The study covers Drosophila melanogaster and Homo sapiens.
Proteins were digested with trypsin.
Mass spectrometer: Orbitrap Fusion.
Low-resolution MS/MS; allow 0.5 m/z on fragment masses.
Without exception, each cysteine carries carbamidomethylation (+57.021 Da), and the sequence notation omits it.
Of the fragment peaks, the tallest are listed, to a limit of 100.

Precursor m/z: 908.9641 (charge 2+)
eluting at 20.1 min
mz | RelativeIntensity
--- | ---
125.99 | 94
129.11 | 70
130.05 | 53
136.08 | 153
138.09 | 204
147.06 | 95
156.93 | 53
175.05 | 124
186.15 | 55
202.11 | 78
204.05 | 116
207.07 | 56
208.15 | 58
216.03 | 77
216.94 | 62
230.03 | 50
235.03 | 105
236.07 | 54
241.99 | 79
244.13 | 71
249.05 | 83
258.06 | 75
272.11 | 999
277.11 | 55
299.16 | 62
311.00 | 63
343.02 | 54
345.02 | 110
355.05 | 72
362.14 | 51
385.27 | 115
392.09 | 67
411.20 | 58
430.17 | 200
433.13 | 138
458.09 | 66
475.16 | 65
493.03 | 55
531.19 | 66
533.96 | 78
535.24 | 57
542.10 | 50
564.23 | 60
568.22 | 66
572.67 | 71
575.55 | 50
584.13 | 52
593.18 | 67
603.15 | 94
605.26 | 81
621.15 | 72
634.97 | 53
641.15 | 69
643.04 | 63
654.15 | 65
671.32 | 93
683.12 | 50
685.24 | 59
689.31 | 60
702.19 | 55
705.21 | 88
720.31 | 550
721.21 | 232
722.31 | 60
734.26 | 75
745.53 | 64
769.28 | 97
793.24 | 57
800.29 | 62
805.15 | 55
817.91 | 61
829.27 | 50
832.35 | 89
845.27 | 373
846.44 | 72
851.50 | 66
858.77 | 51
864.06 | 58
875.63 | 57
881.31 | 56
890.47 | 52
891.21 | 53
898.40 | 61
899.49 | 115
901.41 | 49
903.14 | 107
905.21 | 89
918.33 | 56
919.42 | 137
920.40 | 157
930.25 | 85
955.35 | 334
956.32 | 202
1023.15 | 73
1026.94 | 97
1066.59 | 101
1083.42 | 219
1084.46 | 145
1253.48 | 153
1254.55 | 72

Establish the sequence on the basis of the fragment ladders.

Given a precursor m/z of 908.9641 and a charge of 2+, the neutral mass equals 1815.914 Da.

y ions in order from the C-terminus, measured from water plus a proton (19.018):
y1 175.05: +156.03 = R
y2 272.11: +97.06 = P
y3 385.27: +113.16 = L/I
y5 641.15: +255.88 = possibly K/Q + K/Q
y6 769.28: +128.13 = K/Q
y7 898.40: +129.12 = E
y8 955.35: +56.95 = G
y9 1083.42: +128.07 = K/Q
y11 1253.48: +170.06 = a gap (could be A + V, or G + L/I, in either order)
From the last y ion to the whole peptide (MH+): 563.44 = unidentified residues

b series (read from the N-terminus; start 1.007, a proton):
b2 277.11: +276.10 = a gap (could be E + F, or E + M(+15.99), or L/I + Y, in either order)
b3 392.09: +114.98 = D
b4 493.03: +100.94 = T
b5 564.23: +71.20 = A
b6 621.15: +56.92 = G
b7 734.26: +113.11 = L/I
b9 919.42: +185.16 = a gap (could be A + N, or G + K/Q, in either order)

These singly charged ions give only part of the sequence: [276.10 Da]DTAGL(K/Q)GE(K/Q)[255.88 Da]LPR. L = Leu or Ile.

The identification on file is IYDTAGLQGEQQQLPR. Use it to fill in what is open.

- IY: calculated 276.147, observed 276.10
- QQ: calculated 256.117, observed 255.88
Peptide mass: 1815.912 Da (calculated).

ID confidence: 0.99
Fragment annotation:
imm. Y	136.08
y1-18	156.93
y1	175.05
a2	249.05
y2	272.11
b2	277.11
y3	385.27
b3	392.09
b4-18	475.16
b4	493.03
b5	564.23
a6	593.18
b6-18	603.15
b6	621.15
y5	641.15
b7	734.26
y6	769.28
b8-17	845.27
b8-17 13C	846.44
y7-17	881.31
y7	898.40
b9-18	901.41
b9	919.42
y8	955.35
y8 13C	956.32
y9	1083.42
y9 13C	1084.46
y11	1253.48
y11 13C	1254.55